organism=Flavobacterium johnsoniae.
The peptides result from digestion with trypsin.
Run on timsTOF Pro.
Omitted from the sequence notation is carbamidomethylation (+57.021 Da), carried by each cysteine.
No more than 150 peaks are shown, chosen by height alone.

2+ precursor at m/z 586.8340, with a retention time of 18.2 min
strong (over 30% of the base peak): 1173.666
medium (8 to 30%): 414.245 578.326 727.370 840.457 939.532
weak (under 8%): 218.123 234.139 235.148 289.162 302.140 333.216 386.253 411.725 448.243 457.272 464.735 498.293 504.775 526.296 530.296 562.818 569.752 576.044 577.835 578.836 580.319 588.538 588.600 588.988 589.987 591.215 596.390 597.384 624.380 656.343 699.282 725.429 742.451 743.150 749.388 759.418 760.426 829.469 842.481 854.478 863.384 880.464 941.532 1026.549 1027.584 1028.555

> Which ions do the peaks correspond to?
333.216 (y3 +VSK), 448.243 (y4 +D), 759.418 (y7 +PLT), 530.296 (y10²⁺ +GSR), 414.245 (b4), 624.380 (b6 +PL), 725.429 (b7 +T), 840.457 (b8 +D), 939.532 (b9 +V), 1026.549 (b10 +S), 411.725 (b8-H2O²⁺), 504.775 (b10-H2O²⁺), 386.253 (a4), 596.390 (a6), 577.835 (prec-H2O²⁺), 578.326 (prec-NH3²⁺)

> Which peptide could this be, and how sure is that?
IGSRPLTDVSK, probability 99%

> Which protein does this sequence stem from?
TonB-linked outer membrane protein, SusC/RagA family (SAMN05444388_102376, A0A1M5J463), residues 129 to 139; the same sequence is also encoded elsewhere (other genes: 1).

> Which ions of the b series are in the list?
b4, b6, b7, b8, b9 and b10.

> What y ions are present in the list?
y3, y4, y7 and y10.